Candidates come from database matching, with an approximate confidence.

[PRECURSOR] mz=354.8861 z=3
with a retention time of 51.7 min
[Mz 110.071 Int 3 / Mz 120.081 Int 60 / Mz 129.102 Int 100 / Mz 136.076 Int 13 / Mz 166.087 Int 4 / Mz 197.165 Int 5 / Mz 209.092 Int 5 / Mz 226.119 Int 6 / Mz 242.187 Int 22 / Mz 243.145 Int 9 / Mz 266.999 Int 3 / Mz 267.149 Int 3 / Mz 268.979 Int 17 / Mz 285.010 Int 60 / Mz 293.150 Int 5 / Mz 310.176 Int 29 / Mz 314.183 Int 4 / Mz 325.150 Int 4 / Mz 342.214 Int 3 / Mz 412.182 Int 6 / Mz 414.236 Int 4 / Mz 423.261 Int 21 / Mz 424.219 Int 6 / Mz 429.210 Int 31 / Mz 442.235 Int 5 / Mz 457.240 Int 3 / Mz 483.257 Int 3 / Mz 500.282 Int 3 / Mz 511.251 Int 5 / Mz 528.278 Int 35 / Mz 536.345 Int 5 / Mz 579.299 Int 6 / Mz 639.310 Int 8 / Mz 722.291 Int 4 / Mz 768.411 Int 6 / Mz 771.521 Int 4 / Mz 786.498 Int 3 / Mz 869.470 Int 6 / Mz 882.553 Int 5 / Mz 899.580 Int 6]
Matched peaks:
- 310.18: y2+
- 423.26: y3+
- 536.35: y4+
- 314.18: b3+
- 129.10: y1-H2O+
- 293.15: y2-NH3+
- 120.08: b2-H2O++
- 136.08: imm Y
Sequence: KQGRGLLYK (0.99)
Chemical formula: C48H83N15O12; Calculated mass: 1061.6346 Da; Error: +1.8 ppm; Share of listed intensity explained: 45%; Backbone bonds with an ion: 4 of 8; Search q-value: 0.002; Protein match: Mitochondrial uncoupling protein 4 (SLC25A27, O95847); Order not shown by the fragments: K1-G3, R4-G5, Y8-K9

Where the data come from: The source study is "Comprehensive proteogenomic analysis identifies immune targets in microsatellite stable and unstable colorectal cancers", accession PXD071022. Sample source (organism): Homo sapiens. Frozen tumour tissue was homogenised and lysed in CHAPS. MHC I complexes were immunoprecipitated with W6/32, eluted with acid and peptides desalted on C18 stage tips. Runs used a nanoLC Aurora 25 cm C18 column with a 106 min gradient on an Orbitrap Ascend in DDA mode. Sample conditions: material: primary tumor tissue (colon); clinical group: colorectal adenocarcinoma; extract: HLA class I peptides (W6/32 immunoprecipitation). Which protease was used? None; the peptides were measured undigested. Instrument for these spectra: Orbitrap Ascend.